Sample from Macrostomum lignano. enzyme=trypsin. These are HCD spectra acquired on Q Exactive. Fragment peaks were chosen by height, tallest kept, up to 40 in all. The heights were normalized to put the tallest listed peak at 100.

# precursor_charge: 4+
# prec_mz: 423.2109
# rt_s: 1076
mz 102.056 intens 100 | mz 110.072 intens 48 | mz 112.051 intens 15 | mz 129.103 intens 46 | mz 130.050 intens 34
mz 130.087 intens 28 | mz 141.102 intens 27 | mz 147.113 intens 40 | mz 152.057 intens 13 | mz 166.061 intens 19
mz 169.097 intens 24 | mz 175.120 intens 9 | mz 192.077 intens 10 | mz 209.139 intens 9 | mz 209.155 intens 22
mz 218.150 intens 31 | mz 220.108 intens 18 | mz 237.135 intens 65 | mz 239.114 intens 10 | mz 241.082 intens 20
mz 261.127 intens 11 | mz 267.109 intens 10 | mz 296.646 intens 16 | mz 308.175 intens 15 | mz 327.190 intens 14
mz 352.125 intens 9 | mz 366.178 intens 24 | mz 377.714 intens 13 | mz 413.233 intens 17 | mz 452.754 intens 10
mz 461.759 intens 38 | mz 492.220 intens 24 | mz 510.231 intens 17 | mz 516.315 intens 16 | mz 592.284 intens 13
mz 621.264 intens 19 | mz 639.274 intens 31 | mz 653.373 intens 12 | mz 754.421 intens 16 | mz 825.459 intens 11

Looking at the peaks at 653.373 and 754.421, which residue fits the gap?
The two peaks differ by 101.048; this matches threonine (T), residue mass 101.048.

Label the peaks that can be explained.
102.056: immonium E, 110.072: immonium H, 129.103: y1-H2O+, 130.087: y1-NH3+, 141.102: int(PA-CO), 147.113: y1+, 169.097: int(PA), 209.139: a2+, 218.150: y2+, 237.135: b2+, 239.114: int(TH), 267.109: int(HE), 308.175: y9+++, 327.190: y6++, 366.178: b3+, 377.714: y7++, 413.233: y8++, 452.754: y9-H2O++, 461.759: y9++, 492.220: b5-H2O+, 510.231: b5+, 516.315: y5+, 592.284: int(PATHNA), 621.264: b6-H2O+, 639.274: b6+, 653.373: y6+, 754.421: y7+, 825.459: y8+

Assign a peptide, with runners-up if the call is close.
VHEGSEEPATHNALAK
P(correct): 99%

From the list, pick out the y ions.
y1, y2, y5, y6, y7, y8 and y9.

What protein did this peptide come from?
Clathrin heavy chain (BOX15_Mlig013708g1, A0A267GYG9), residues 866 to 881; the same sequence is also encoded elsewhere (other genes: 12).

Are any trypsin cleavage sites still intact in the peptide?
No.

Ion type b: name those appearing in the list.
b2, b3, b5 and b6.